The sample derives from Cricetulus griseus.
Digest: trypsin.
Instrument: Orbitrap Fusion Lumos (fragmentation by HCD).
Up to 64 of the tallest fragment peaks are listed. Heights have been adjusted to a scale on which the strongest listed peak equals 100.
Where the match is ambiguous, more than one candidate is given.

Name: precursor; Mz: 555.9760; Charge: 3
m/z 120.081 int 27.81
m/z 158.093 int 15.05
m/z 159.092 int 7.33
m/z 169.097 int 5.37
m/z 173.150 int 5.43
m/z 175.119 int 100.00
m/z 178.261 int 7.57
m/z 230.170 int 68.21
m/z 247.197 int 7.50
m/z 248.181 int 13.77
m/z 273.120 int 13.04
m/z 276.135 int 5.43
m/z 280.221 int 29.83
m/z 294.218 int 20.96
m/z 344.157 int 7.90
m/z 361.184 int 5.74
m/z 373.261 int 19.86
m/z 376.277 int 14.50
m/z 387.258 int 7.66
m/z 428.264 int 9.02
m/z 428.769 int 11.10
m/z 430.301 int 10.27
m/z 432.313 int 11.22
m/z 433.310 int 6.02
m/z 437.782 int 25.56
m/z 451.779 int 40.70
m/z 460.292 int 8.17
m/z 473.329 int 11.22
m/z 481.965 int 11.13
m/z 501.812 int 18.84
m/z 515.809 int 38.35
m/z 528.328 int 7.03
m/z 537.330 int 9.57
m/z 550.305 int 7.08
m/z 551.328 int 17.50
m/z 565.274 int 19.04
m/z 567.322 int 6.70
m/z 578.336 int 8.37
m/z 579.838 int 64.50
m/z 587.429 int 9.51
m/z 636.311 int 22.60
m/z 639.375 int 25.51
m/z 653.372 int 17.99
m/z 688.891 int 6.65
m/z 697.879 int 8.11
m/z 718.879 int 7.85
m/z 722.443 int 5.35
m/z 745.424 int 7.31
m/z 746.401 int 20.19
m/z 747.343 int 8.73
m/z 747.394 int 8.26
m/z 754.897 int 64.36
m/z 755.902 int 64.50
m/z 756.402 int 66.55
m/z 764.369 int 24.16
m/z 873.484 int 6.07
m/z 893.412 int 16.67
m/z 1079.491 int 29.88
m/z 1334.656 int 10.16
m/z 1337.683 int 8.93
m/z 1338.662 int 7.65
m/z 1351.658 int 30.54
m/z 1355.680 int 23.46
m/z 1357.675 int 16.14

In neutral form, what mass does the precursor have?
(m/z − 1.00728) × 3 = 1664.906 Da.

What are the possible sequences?
(tmt)-K(tmt)WEQAGFADR
Certainty: confident, 99%
Competing matches: none close

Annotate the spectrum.
175.119 (y1+), 230.170 (whole tag), 579.838 (b6++), 451.779 (b3++), 515.809 (b4++), 1079.491 (y9+), 120.081 (imm. F), 764.369 (y7+), 636.311 (y6+), 294.218 (b1++), 746.401 (b9++), 565.274 (y5+), 653.372 (b7++), 551.328 (b5++), 893.412 (y8+), 158.093 (y1-NH3+), 273.120 (y2-NH3+), 587.429 (b1+), 747.343 (y7-NH3+), 344.157 (y3-NH3+), 387.258 (b2++), 159.092 (imm. W), 550.305 (precursor-NH3+++), 688.891 (b8++), 361.184 (y3+), 276.135 (int(AGF))

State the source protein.
Ig-like domain-containing protein (A0A8C2LBJ2), residues 210 to 219 (not unique: other genes encoding it, 5).

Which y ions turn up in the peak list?
y1, y3, y5, y6, y7, y8 and y9.

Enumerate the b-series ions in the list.
b1, b2, b3, b4, b5, b6, b7, b8 and b9.

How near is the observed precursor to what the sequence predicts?
The calculated m/z comes out at 555.9753, for an error of +1.3 ppm.